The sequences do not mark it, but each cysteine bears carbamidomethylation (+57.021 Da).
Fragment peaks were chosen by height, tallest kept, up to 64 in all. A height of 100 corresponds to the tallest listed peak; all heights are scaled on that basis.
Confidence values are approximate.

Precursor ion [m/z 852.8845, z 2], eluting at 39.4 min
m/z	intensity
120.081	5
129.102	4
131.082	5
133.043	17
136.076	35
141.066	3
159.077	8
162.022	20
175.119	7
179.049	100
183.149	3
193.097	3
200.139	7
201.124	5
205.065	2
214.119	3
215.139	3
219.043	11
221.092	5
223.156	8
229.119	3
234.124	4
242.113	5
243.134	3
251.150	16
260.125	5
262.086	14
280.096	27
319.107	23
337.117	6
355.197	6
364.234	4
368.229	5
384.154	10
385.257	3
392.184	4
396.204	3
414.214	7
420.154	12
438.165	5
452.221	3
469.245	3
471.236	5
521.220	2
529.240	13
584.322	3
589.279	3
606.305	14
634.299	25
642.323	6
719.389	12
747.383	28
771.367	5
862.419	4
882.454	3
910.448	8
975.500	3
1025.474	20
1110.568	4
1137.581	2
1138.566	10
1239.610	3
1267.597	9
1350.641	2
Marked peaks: 179.049 (y1); 280.096 (y2); 337.117 (y3); 438.165 (y4); 221.092 (b2); 384.154 (b3); 634.299 (b5); 747.383 (b6); 910.448 (b7); 1025.474 (b8); 1138.566 (b9); 1267.597 (b10); 262.086 (y2-H2O); 319.107 (y3-H2O); 420.154 (y4-H2O); 1350.641 (b11-H2O); 193.097 (a2); 606.305 (a5); 719.389 (a6); 882.454 (a7); 1110.568 (a9); 1239.610 (a10); 131.082 (TG-CO internal); 141.066 (TG-H2O internal); 159.077 (TG internal); 201.124 (DL-CO internal); 215.139 (LE-CO internal); 223.156 (IH-CO internal); 229.119 (DL internal); 242.113 (TGT-H2O internal); 243.134 (LE internal); 251.150 (IH internal); 260.125 (TGT internal); 364.234 (IHL internal); 392.184 (LYD internal); 414.214 (YIH internal); 471.236 (GYIH internal); 529.240 (HLYD internal); 133.043 (immonium C(cam)); 136.076 (immonium Y)
Likeliest peptide: YGYIHLYDLETGTC
Reliability: 99%
Formula: C77H109N17O25S
Error: +2.5 ppm
Organism: Homo sapiens
Residues the ladder does not order: Y1-G2, I4-H5

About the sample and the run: The sample comes from Homo sapiens. Recorded for this sample: strain: MDA-MB-468; material: cell lysate; extract: anti-Flag immunopurification, on-bead digest. The protease used was trypsin. The peptide ions were fragmented by HCD; the mass spectrometer was Q Exactive Plus.